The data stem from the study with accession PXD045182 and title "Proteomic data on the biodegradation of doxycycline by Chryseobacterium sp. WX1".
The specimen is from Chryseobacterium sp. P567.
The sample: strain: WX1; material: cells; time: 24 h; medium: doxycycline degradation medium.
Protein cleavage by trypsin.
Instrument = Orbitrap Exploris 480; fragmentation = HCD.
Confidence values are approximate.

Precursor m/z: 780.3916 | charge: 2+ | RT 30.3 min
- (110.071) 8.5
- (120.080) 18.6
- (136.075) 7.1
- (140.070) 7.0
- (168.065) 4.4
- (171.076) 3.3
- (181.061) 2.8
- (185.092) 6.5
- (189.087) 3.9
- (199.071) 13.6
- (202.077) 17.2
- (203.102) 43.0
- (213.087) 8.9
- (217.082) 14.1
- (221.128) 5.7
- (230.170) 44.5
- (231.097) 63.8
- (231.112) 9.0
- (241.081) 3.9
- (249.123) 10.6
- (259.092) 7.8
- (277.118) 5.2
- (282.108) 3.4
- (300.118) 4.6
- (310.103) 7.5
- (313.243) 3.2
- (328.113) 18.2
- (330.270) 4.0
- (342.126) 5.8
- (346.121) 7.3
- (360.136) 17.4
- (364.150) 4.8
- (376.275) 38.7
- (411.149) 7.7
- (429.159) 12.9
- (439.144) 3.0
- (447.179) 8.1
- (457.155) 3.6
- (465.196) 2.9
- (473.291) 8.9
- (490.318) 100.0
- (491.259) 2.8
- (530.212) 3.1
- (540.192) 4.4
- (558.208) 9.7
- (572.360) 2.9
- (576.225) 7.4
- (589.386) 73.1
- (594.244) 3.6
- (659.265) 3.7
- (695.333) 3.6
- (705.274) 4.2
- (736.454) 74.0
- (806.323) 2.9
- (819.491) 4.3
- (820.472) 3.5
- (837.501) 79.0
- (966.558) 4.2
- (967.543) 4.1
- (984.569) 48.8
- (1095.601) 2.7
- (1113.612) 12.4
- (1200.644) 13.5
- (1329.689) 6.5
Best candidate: TEESEFTFVNK[TMT6plex]
Confidence: secure
Monoisotopic mass: 1558.7718 Da; Share of listed intensity explained: 86%; Bond coverage: 9 of 10; Protein: Cell division protein FtsZ (ftsZ, A0A0N1KS76); Measured neutral mass: 1558.769 Da; Order not shown by the fragments: T1-E2
Interpreted peaks:
| m/z | ion |
|---|---|
| 490.318 | y2 |
| 837.501 | y5 |
| 736.454 | y4 |
| 589.386 | y3 |
| 231.097 | b2 |
| 984.569 | y6 |
| 230.170 | cleaved tag |
| 203.102 | a2 |
| 376.275 | y1 |
| 120.080 | imm(F) |
| 328.113 | EES-H2O internal |
| 360.136 | b3 |
| 217.082 | ES internal |
| 199.071 | ES-H2O internal |
| 1200.644 | y8 |
| 429.159 | b4-H2O |
| 1113.612 | y7 |
| 249.123 | FT internal |
| 558.208 | b5-H2O |
| 231.112 | FT-H2O internal |
| 473.291 | y2-NH3 |
| 213.087 | b2-H2O |
| 259.092 | EE internal |
| 346.121 | EES internal |
| 1329.689 | y9 |
| 342.126 | b3-H2O |
| 221.128 | FT-CO internal |
| 277.118 | EF internal |
| 364.150 | SEF internal |
| 819.491 | y5-H2O |
| 705.274 | b6-H2O |
| 966.558 | y6-H2O |
| 967.543 | y6-NH3 |
| 189.087 | ES-CO internal |
| 241.081 | EE-H2O internal |
| 820.472 | y5-NH3 |
| 806.323 | b7-H2O |
| 572.360 | y3-NH3 |
| 465.196 | SEFT internal |
| 1095.601 | y7-H2O |